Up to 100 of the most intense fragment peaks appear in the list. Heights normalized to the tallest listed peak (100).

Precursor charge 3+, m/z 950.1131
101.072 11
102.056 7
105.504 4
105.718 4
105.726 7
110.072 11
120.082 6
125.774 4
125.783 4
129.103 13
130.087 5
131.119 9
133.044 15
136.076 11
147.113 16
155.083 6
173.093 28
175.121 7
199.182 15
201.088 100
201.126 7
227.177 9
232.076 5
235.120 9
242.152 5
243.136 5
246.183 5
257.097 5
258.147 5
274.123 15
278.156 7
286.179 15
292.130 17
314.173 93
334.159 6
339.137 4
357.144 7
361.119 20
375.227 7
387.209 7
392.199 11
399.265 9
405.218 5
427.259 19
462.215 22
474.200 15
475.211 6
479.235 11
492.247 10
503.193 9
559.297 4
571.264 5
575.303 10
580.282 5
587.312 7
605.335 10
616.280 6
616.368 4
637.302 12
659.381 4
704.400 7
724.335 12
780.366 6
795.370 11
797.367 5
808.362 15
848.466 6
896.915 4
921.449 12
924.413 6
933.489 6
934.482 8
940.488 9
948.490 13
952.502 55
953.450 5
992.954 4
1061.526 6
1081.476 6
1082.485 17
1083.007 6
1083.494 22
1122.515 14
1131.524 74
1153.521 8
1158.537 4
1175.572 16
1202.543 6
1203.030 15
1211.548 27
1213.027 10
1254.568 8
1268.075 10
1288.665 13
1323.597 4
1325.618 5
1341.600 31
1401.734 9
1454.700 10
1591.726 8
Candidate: AEIIC(cam)PGSDLSNHISTAGTEASGTSNMK
Probability: 0.99
Other possibilities: -
Source protein: Alpha-1,4 glucan phosphorylase (GPH1, A0A1D8PQQ3); Location: 714-741; Precursor neutral mass: 2847.317 Da; Residues the ladder does not order: A1-E2, G7-D9, S11-H13, G18-T19
Fragment assignments:
- immonium E, 102.056
- immonium H, 110.072
- y1-H2O, 129.103
- y1-NH3, 130.087
- immonium C(cam), 133.044
- y1, 147.113
- internal-PG, 155.083
- a2, 173.093
- internal-II-CO, 199.182
- b2, 201.088
- internal-LS, 201.126
- internal-II, 227.177
- internal-EI, 243.136
- internal-IC(cam), 274.123
- y2, 278.156
- a3, 286.179
- b3, 314.173
- internal-PGSD, 357.144
- internal-IIC(cam), 387.209
- y3, 392.199
- a4, 399.265
- b4, 427.259
- y4, 479.235
- y5, 580.282
- y6, 637.302
- y7, 724.335
- y8, 795.370
- y18^2+, 896.915
- y9, 924.413
- y19^2+, 953.450
- y11, 1082.485
- y22^2+, 1083.007
- y11 isotope, 1083.494
- y23-H2O^2+, 1122.515
- y23^2+, 1131.524
- y12, 1153.521
- y24-H2O^2+, 1202.543
- y24-NH3^2+, 1203.030
- y24^2+, 1211.548
- y13, 1254.568
- y25^2+, 1268.075
- y14-H2O, 1323.597
- y14, 1341.600
- y15, 1454.700

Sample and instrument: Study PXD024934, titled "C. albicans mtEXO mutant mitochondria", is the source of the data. organism=Candida albicans. The study examines how loss of the main mitochondrial RNA-degrading complex (mtEXO) changes the mitochondrial proteome of Candida albicans. Proteins from mitochondria isolated from mutant and control strains were compared by LC-MS/MS. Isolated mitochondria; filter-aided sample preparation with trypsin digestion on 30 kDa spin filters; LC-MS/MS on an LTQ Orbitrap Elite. The sample: material: isolated mitochondria; extract: FASP trypsin digest. Proteolysis was carried out with trypsin. How were the spectra acquired? On LTQ Orbitrap Elite, using HCD.